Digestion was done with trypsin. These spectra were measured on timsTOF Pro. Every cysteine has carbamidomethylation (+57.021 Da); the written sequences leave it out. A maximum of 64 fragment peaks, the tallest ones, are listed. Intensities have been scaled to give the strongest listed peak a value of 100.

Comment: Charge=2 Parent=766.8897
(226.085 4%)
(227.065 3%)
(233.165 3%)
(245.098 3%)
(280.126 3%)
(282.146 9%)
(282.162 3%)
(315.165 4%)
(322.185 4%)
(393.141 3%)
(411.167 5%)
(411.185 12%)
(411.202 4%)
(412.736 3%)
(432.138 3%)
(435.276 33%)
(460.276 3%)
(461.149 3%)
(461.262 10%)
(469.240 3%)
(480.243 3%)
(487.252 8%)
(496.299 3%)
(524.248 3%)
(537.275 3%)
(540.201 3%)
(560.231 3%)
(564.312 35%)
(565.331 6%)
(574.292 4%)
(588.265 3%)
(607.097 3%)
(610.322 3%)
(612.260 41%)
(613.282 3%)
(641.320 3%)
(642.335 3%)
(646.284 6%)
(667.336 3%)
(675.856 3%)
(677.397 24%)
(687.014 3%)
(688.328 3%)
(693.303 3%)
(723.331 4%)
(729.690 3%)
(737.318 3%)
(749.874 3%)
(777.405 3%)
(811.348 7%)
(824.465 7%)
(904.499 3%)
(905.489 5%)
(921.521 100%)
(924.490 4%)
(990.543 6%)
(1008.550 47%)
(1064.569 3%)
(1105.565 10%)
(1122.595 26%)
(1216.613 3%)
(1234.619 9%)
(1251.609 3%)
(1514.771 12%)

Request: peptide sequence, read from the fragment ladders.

The 2+ precursor at m/z 766.8897 corresponds to a neutral mass of 1531.765 Da.

y ions read from the C-terminal end; the starting point is water plus a proton (19.018):
y2 322.185: +303.167 = possibly F + R (order not shown)
y3 435.276: +113.091 = L/I
y4 564.312: +129.036 = E
y5 677.397: +113.085 = L/I
y6 824.465: +147.068 = F
y7 921.521: +97.056 = P
y8 1008.550: +87.029 = S
y9 1122.595: +114.045 = N
How far from the last y ion to MH+? 410.18 = residues left unassigned

Stepping through the b ions from the N-terminus, beginning from a proton (1.007):
b? 282.146: +281.139 = residues left unassigned
b? 411.185: +129.039 = E
b? 612.260: +201.075 = possibly N + S (order not shown)

These steps get as far as <gap 281.139>ENSPFLEL<gap 303.167>, leaving the gaps open. Leu and Ile weigh the same, so both are written L.

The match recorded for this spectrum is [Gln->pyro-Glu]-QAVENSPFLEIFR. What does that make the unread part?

The gap of 281.139 is [Gln->pyro-Glu]-QAV, calculated 281.138.
The gap of 303.167 is FR, calculated 303.170.
Its calculated mass is 1531.767 Da, and the precursor gives 1531.765.

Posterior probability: 0.99
Ion assignments:
y2 +FR	322.185
y3 +I	435.276
y4 +E	564.312
y5 +L	677.397
y6 +F	824.465
y6^2	412.736
y7 +P	921.521
y7^2	461.262
y8 +S	1008.550
y9 +N	1122.595
y11^2 +VE	675.856
b3 +[Gln->pyro-Glu]-QAV	282.146
b4 +E	411.185
b6 +NS	612.260
y7-NH3	904.499
y8-H2O	990.543
y9-NH3	1105.565
y10-NH3	1234.619
y11-NH3^2	667.336
int. PFLE	487.252